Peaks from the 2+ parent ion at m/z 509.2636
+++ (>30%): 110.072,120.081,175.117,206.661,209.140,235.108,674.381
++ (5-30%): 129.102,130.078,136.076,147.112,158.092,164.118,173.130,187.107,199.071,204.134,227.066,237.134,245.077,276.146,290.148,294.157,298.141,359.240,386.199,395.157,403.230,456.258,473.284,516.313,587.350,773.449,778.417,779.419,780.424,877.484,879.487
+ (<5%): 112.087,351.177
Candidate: EDVSAILDR, 0.99
Modified residues: none
Calculated monoisotopic mass: 1016.5138 Da
Error: -1.2 ppm
Share of listed intensity explained: 31%
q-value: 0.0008
Species: Pyrococcus furiosus
Order not fixed by the main ion series: E1-D2
Fragment ions: 175.117 y_1, 674.381 y_6, 245.077 b_2, 403.230 y_3, 587.350 y_5, 516.313 y_4, 227.066 b_2-H2O, 773.449 y_7, 290.148 y_2, 158.092 y_1-NH3, 386.199 y_3-NH3, 112.087 Imm-R-NH3

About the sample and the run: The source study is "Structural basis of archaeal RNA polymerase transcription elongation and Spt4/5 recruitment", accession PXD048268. This sample is of Pyrococcus furiosus origin. Experimental condition: material: His-tag affinity eluate from cell lysate; genotype: His-tagged rpoD (RNA polymerase subunit D); treatment: pulldown bait: His-tagged RNA polymerase; time: 12 hours growth; medium: half-strength SME with yeast extract, peptone, pyruvate; setting: 95 °C, anaerobic. The digesting enzyme was trypsin. Note that the instrument was Q Exactive HF.